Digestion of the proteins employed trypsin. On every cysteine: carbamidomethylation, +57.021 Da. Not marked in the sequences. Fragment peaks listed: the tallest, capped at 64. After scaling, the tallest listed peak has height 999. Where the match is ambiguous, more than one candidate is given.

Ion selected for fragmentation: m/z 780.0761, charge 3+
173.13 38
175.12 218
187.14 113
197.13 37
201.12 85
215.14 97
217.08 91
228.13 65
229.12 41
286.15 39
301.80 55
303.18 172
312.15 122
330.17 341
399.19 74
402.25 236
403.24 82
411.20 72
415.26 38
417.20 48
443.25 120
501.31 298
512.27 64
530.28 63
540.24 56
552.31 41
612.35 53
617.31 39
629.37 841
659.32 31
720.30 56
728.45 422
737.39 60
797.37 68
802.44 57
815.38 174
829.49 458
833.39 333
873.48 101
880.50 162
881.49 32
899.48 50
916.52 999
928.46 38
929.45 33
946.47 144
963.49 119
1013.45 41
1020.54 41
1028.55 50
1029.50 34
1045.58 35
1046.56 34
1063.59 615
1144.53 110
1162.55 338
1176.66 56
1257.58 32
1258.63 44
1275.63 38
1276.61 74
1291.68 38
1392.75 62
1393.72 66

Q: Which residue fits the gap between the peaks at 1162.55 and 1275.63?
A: It works out to 113.08, which fits leucine or isoleucine (L/I) (residue mass 113.08).

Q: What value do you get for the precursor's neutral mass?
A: Subtract 1.00728 from the m/z and multiply the result by 3: 2337.206 Da.

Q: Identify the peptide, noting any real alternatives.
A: {"LTDLSSSEITDLFSTVQVVQR": 0.99}

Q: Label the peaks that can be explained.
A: 173.13 is internal LS-CO, 175.12 is y(1), 187.14 is a(2), 197.13 is b(2)-H2O, 201.12 is internal LS, 215.14 is b(2), 217.08 is internal TD, 228.13 is internal VQ, 229.12 is internal DL, 286.15 is y(2)-NH3, 303.18 is y(2), 312.15 is b(3)-H2O, 330.17 is b(3), 402.25 is y(3), 415.26 is a(4), 417.20 is internal TDLS, 443.25 is b(4), 501.31 is y(4), 512.27 is b(5)-H2O, 530.28 is b(5), 612.35 is y(5)-NH3, 617.31 is b(6), 629.37 is y(5), 728.45 is y(6), 815.38 is b(8)-H2O, 829.49 is y(7), 833.39 is b(8), 916.52 is y(8), 928.46 is b(9)-H2O, 946.47 is b(9), 1029.50 is b(10)-H2O, 1045.58 is y(9)-H2O, 1046.56 is y(9)-NH3, 1063.59 is y(9), 1144.53 is b(11)-H2O, 1162.55 is b(11), 1176.66 is y(10), 1275.63 is b(12), 1392.75 is y(12)

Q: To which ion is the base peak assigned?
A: m/z 916.52 is assigned as y(8), that is, the last 8 residues (STVQVVQR), charge 1+.